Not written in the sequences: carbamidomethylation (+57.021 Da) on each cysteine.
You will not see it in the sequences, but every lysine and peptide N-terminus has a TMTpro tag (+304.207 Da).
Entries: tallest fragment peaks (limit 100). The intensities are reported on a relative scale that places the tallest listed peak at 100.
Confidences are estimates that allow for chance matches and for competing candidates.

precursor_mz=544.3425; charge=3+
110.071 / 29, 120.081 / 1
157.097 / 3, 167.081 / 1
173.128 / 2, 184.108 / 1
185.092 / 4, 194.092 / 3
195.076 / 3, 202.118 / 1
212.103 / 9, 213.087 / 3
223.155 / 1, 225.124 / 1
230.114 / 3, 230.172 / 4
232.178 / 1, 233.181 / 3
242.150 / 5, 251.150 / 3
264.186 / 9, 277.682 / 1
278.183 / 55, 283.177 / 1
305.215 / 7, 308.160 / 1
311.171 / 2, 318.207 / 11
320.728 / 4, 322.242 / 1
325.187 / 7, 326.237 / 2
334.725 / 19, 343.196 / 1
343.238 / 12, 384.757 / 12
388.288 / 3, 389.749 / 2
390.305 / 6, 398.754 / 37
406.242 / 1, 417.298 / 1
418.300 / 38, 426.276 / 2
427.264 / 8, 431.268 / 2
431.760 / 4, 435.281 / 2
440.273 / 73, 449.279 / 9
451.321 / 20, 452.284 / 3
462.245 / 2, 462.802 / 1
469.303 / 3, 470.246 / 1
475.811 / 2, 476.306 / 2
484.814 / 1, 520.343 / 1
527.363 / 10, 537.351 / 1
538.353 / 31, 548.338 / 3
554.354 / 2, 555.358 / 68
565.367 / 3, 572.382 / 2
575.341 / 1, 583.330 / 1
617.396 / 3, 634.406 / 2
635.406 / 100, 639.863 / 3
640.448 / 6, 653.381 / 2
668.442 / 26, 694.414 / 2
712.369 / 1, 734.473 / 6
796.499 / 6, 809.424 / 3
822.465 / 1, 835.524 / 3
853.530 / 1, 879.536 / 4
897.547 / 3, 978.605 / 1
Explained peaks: H immonium = 110.071, internal-PS-CO = 157.097, internal-PS-H2O = 167.081, internal-PS = 185.092, internal-QT-CO = 202.118, internal-QT-H2O = 212.103, internal-HL-CO = 223.155, internal-QT = 230.114, internal-LQ = 242.150, internal-HL = 251.150, b2^2+ = 278.183, tag ion = 305.215, y3^2+ = 318.207, internal-LQT-H2O = 325.187, b3^2+ = 334.725, internal-LQT = 343.196, b4-H2O^2+ = 389.749, a1 = 390.305, b4^2+ = 398.754, b1 = 418.300, b5-H2O^2+ = 440.273, b5^2+ = 449.279, y1 = 451.321, y2-H2O = 520.343, a2 = 527.363, b2-H2O = 537.351, y2 = 538.353, b2 = 555.358, y3-H2O = 617.396, y3 = 635.406, a3 = 640.448, b3 = 668.442, y4 = 734.473, b4 = 796.499, y5 = 835.524, b5-H2O = 879.536, b5 = 897.547, b6-H2O = 978.605
Top candidate: LHLQTVPSK
Conf.: 0.99
Other contenders: nothing close
Formula: C62[13C]14H129N15[15N]4O19; Theoretical neutral mass: 1630.0063 Da; Mass error: -0.4 ppm; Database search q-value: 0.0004; Protein's organism: Homo sapiens; Observed mass: 1630.006 Da

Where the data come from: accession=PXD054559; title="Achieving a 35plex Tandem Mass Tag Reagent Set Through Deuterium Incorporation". organism=Homo sapiens. The sample was digested using trypsin. How were the ions fragmented? By HCD.